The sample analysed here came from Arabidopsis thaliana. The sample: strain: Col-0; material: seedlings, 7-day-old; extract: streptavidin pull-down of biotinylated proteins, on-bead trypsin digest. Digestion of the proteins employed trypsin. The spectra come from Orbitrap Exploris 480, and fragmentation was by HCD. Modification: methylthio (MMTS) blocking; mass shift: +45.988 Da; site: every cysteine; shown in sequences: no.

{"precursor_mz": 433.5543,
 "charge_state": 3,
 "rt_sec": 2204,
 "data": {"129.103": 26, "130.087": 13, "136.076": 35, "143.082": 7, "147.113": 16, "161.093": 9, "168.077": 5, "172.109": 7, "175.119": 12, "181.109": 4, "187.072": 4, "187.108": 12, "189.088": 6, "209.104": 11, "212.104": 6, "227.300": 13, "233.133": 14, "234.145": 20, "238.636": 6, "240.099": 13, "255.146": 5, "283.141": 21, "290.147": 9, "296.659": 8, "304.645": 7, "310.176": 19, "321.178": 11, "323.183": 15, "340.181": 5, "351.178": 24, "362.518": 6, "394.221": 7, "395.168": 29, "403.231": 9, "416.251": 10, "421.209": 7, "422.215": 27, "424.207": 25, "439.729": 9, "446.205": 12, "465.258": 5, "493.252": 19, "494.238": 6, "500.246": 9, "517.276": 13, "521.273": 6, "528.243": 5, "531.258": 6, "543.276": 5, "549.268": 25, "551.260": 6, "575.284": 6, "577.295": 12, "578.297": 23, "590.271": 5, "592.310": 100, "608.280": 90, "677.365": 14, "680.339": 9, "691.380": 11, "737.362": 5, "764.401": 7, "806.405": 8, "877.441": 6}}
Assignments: 147.113 y1 +K, 310.176 y2 +Y, 521.273 y4 +T[Dehydrated]Q, 592.310 y5 +A, 296.659 y5^2, 691.380 y6 +V, 806.405 y7 +D, 877.441 y8 +A, 543.276 y10^2 +HA, 362.518 y10^3, 351.178 b4, 422.215 b5 +A, 493.252 b6 +A, 608.280 b7 +D, 304.645 b7^2, 129.103 y1-18, 130.087 y1-17, 421.209 y3-17, 575.284 y5-17, 590.271 b7-18, 323.183 a4, 394.221 a5, 465.258 a6, 143.082 int AA, 181.109 int HA-28, 187.072 int AD, 209.104 int HA, 212.104 int T[Dehydrated]Q, 283.141 int AT[Dehydrated]Q, 395.168 int HAAD, 446.205 int AT[Dehydrated]QY, 136.076 imm Y
Top candidate: GGVHAADVAT[Dehydrated]QYK (0.90)
Mods: dehydration on T10
Molecular formula: C57H87N17O18
Monoisotopic mass: 1297.6415 Da
Error: -0.3 ppm
Intensity explained: 62%
Bond coverage: 9 of 12
Measured neutral mass: 1297.641 Da
Residues the ladder does not order: G1-V3, T10-Q11